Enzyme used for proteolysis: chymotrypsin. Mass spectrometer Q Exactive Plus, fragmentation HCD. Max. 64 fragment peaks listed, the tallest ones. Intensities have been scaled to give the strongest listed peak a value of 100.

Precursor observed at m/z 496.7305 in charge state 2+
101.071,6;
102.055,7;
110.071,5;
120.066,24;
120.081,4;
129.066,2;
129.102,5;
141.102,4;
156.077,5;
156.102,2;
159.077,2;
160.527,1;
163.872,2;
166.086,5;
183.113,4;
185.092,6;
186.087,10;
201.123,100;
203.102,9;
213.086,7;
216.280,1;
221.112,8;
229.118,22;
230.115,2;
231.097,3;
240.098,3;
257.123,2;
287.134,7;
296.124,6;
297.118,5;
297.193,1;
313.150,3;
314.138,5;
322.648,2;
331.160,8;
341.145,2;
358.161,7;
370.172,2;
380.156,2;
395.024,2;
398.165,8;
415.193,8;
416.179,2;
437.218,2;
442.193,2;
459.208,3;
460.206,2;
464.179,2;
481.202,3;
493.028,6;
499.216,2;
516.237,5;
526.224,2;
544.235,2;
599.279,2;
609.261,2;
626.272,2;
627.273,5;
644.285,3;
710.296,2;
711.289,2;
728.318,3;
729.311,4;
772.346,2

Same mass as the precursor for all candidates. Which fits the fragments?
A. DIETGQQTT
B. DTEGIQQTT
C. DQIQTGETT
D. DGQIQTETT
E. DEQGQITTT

A fits best. Match counts for b and y ions: 8 for A, 5 for B, 3 for C, 3 for D and 3 for E.

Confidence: secure, 99%
Assignments:
y1+: 120.066
y2+: 221.112
b2+: 229.118
b3+: 358.161
b4+: 459.208
b5+: 516.237
b6+: 644.285
b7+: 772.346
y1-H2O+: 102.055
y2-H2O+: 203.102
y3-H2O+: 331.160
y4-NH3+: 460.206
b6-H2O+: 626.272
b6-NH3+: 627.273
a2+: 201.123
internal TG: 159.077
internal GQ: 186.087
internal ET-H2O: 213.086
internal QT: 230.115
internal ET: 231.097
internal QQ: 257.123
internal TGQ: 287.134
internal TGQQ: 415.193
internal ETGQ: 416.179
imm(Q): 101.071